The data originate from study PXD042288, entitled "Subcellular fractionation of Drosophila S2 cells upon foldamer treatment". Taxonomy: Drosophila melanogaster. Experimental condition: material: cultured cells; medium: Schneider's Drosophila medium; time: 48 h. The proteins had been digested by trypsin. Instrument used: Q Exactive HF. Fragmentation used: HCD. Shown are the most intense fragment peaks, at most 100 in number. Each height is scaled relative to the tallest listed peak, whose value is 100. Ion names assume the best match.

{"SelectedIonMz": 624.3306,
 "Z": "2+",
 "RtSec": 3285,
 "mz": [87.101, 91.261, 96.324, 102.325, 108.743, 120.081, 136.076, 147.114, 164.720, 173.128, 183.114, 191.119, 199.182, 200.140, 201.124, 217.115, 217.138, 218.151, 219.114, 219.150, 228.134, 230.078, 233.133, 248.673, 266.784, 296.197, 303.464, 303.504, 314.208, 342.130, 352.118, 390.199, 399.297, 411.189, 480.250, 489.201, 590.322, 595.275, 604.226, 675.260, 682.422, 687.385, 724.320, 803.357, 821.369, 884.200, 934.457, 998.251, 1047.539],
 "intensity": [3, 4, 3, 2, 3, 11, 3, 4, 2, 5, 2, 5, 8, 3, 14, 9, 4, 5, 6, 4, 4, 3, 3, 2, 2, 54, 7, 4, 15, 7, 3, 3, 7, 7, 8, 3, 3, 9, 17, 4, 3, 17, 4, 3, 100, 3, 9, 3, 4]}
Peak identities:
147.114: y1 +K
218.151: y2 +A
480.250: y4 +FD
595.275: y5 +D
724.320: y6 +E
821.369: y7 +P
411.189: y7(2+)
934.457: y8 +I
1047.539: y9 +L
201.124: b2 +LS
314.208: b3 +L
200.140: y2-H2O
803.357: y7-H2O
183.114: b2-H2O
296.197: b3-H2O
173.128: a2
342.130: int(PED)
489.201: int(PEDF)
604.226: int(PEDFD)
120.081: imm. F
Peptide call: LSLIPEDFDAK
Conf.: 99%
Mods: none; Chemical formula: C57H90N12O19; Share of listed intensity explained: 69%; Backbone bonds with an ion: 8 of 10; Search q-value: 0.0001; Source protein: Vacuolar protein sorting-associated protein 28 homolog (Vps28, Q9V359); Taxon: Drosophila melanogaster; Precursor neutral mass: 1246.647 Da; Residues the ladder does not order: L1-S2, F8-D9